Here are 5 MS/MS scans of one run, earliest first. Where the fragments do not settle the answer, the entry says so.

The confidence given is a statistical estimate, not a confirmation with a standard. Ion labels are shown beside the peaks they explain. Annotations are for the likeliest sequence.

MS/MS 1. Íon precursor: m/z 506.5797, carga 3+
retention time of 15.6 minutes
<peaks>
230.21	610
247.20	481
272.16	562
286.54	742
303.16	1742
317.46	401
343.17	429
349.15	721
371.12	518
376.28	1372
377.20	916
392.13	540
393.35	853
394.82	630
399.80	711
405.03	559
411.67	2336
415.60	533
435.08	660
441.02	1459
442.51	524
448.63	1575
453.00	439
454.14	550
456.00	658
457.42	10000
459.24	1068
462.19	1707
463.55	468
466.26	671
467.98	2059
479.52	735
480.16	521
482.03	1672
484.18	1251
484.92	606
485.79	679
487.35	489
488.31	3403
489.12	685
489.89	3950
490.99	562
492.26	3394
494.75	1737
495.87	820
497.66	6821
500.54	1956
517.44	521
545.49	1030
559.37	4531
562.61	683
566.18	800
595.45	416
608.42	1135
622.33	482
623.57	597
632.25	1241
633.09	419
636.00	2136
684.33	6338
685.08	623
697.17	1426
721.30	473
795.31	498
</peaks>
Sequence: no confident match

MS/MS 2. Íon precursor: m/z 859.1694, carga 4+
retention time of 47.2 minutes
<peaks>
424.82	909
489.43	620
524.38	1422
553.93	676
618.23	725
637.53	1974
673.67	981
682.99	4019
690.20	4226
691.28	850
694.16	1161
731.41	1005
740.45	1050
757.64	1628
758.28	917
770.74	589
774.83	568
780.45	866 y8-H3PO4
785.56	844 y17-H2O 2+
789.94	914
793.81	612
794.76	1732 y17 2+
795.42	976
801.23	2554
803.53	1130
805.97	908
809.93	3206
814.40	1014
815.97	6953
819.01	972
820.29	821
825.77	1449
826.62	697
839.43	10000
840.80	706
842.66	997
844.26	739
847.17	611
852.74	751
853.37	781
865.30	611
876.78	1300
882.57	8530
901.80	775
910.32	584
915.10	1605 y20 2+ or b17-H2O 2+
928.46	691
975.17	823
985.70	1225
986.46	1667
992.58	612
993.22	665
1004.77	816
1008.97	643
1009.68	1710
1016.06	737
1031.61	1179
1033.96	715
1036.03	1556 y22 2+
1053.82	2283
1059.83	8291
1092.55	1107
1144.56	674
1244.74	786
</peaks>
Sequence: (+229.16)-SEESLSSQASGAELLGAGGAPASATPTPALS(+79.97)PGR
Chance of being right: 35%
Alternatives: (+229.16)-SEESLSSQASGAELLGAGGAPASATPT(+79.97)PALSPGR - 5%; another sequence or form - 60%
Same sequence; the site is what is uncertain.

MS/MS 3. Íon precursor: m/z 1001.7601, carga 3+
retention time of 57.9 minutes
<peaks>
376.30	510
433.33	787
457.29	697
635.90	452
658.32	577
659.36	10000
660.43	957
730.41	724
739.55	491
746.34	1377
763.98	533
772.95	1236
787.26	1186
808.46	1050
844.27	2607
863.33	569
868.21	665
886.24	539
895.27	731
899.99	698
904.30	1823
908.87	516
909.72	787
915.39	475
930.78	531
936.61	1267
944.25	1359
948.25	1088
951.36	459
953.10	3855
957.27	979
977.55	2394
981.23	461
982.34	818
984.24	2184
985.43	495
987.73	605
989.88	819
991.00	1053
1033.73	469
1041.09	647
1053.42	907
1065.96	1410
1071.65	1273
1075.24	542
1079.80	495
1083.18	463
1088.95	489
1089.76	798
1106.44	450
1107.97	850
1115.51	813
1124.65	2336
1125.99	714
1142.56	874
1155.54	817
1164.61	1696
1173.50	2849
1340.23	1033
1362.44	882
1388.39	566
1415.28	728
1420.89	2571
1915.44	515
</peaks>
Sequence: unidentified

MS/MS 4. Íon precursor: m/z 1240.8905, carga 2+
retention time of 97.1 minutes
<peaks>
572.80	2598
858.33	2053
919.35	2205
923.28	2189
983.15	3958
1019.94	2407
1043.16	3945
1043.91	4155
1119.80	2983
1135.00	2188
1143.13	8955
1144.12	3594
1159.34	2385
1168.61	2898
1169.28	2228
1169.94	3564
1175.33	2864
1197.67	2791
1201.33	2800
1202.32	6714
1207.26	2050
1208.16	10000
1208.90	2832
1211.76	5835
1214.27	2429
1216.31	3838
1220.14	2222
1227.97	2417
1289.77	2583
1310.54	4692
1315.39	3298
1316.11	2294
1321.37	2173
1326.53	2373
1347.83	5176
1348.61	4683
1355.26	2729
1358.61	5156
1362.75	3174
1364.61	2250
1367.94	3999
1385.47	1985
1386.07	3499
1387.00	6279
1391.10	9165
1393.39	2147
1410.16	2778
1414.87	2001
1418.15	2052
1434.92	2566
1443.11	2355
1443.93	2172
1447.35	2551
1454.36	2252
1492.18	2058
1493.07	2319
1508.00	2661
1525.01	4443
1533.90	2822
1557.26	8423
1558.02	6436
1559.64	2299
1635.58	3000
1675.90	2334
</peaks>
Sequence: no reliable match

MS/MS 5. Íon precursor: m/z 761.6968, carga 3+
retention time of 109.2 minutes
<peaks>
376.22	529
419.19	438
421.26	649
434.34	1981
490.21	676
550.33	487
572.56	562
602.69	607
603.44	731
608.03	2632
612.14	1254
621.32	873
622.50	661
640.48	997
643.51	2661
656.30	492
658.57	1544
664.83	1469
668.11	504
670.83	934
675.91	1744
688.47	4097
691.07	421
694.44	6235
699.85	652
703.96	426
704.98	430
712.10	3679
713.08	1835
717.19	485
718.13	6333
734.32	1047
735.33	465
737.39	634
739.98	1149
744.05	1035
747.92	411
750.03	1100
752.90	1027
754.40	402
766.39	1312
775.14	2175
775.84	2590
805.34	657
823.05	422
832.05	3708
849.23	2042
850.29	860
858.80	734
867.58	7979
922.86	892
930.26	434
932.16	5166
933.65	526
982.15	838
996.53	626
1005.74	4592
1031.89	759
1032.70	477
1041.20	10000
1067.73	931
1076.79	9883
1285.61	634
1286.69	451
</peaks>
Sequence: no confident match

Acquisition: Sampled organism(s): Homo sapiens. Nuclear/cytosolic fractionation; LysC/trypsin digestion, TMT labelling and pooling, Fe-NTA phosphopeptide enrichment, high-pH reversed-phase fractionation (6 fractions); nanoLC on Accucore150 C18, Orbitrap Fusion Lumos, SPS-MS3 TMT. Sample details: strain: HEK293T; material: cells; extract: phosphopeptide enrichment (Fe-NTA); fraction: 4. Digestion enzyme: trypsin. Fragmentation: CID; instrument: Orbitrap Fusion Lumos. The fragment scans are low resolution (about ±0.5 m/z).